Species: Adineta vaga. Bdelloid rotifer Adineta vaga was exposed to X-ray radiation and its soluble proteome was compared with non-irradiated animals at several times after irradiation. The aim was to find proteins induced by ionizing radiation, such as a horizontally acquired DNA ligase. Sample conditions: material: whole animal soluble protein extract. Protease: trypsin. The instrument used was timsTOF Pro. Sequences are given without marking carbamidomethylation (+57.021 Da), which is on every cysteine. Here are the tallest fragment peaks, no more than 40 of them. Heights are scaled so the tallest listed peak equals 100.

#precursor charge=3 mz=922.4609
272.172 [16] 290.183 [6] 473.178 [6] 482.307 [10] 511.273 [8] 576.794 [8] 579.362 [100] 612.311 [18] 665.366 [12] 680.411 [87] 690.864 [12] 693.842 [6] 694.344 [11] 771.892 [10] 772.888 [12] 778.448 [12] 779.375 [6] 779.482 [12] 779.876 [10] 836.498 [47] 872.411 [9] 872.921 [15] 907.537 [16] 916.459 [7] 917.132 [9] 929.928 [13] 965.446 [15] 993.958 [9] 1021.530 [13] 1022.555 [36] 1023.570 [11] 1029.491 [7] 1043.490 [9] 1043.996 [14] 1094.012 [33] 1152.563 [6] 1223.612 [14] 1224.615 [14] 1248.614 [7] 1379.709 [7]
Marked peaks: y2 272.172, y5 2+ 290.183, y4 482.307, b9 2+ 511.273, b10 2+ 576.794, y5 579.362, b11 2+ 612.311, b6 665.366, y6 680.411, b12 2+ 693.842, y15 2+ 771.892, b7 778.448, b15 2+ 779.375, y7 779.482, b15 2+ 13C 779.876, y8 836.498, b16 2+ 872.411, y17 2+ 872.921, y9 907.537, precursor-H2O 3+ 916.459, b17 2+ 929.928, b18 2+ 965.446, b19 2+ 993.958, b9 1021.530, y10 1022.555, b20 2+ 1043.490, b20 2+ 13C 1043.996, b21 2+ 1094.012, b10 1152.563, b11 1223.612, b11 13C 1224.615, y14 1379.709
Peptide matches:
#1 LTAHEIIDQMAYGGGWDAGVTPPIPR, 0.99
Modifications: none
Elemental formula: C124H189N33O37S
Mass error: -1.2 ppm
Matched intensity: 89%
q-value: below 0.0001
Order taken from the database: L1-I6, D8-Q9, P23-I24, P25-R26